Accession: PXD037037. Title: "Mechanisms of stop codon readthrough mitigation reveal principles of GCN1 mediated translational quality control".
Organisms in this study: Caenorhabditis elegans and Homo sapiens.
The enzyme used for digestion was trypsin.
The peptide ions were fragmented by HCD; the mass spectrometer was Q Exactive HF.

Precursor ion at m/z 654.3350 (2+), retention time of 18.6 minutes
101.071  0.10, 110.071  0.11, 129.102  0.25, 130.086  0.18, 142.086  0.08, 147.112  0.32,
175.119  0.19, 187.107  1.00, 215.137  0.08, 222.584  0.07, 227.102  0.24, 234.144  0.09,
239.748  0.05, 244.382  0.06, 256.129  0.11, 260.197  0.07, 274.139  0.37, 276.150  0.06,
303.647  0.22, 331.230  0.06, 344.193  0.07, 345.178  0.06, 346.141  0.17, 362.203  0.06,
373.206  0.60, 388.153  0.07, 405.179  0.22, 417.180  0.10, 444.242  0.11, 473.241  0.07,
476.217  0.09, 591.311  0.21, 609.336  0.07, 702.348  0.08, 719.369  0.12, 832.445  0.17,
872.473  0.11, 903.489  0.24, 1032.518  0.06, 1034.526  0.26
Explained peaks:
* 147.112 = y1
* 234.144 = y2
* 362.203 = y3
* 591.311 = y5
* 719.369 = y6
* 832.445 = y7
* 903.489 = y8
* 1034.526 = y9
* 274.139 = b2
* 405.179 = b3
* 476.217 = b4
* 129.102 = y1-H2O
* 130.086 = y1-NH3
* 344.193 = y3-H2O
* 345.178 = y3-NH3
* 473.241 = y4-NH3
* 702.348 = y6-NH3
* 256.129 = b2-H2O
* 388.153 = b3-NH3
* 101.071 = imm. Q
Rank 1: SK[Carboxymethyl]MAIQTQQSK
Confidence in the match: 0.75
Measured neutral mass: 1306.655 Da